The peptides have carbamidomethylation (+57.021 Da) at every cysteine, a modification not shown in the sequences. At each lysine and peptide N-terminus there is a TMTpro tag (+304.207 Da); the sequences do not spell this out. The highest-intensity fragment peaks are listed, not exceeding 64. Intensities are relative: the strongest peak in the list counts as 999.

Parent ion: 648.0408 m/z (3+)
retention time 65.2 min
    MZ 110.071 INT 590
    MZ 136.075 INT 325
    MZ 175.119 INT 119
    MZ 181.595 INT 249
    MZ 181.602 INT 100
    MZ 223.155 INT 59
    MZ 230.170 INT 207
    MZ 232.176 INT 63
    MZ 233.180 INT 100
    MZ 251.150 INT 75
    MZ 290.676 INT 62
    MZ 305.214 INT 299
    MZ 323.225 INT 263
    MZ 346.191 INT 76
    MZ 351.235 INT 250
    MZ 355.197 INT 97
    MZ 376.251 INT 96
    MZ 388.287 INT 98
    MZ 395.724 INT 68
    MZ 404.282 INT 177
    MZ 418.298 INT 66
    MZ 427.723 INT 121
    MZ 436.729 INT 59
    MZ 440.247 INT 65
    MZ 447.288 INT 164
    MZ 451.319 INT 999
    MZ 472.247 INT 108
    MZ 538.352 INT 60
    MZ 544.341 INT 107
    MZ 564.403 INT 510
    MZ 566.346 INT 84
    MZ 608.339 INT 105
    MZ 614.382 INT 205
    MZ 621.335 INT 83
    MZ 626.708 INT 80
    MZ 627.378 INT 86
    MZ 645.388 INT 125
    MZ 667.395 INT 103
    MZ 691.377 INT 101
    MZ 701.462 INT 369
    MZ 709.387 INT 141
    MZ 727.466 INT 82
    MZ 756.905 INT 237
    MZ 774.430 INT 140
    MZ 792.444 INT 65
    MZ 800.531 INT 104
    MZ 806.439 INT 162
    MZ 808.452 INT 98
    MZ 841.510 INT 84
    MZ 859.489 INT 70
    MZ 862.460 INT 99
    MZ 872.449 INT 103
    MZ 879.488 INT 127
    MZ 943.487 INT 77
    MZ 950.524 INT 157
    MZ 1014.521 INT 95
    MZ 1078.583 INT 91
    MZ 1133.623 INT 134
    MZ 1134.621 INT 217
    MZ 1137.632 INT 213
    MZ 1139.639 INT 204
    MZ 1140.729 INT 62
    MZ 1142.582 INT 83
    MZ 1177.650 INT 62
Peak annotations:
110.071	imm. H
136.075	imm. Y
305.214	intact tag
351.235	y3++
451.319	y1
544.341	b3-CH4SO
564.403	y2
608.339	b3
626.708	precursor-CH4SO+++
645.388	b4-CH4SO
691.377	b4-H2O
701.462	y3
709.387	b4
800.531	y4
808.452	b5-CH4SO
872.449	b5
879.488	b6-CH4SO
943.487	b6
950.524	b7-CH4SO
1014.521	b7
1078.583	b8-CH4SO
1142.582	b8
1177.650	b9-CH4SO
Best match: M(ox)GVTYAAQVHLK, high
Modifications: oxidation on M1
Bond coverage: 9 of 11
Stretches of unproven order: M1-V3

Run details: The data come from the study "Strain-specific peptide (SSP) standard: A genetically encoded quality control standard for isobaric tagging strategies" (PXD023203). Sample: Mus musculus. The sample: material: liver; mixed channels: liver from 8 mouse strains (129S1/SvImJ, A/J, C57BL/6J, CAST/EiJ, NOD/ShiLtJ, NZO/HlLtJ, PWK/PhJ, WSB/EiJ). Digestion enzyme: trypsin. Measured on Orbitrap Eclipse (HCD).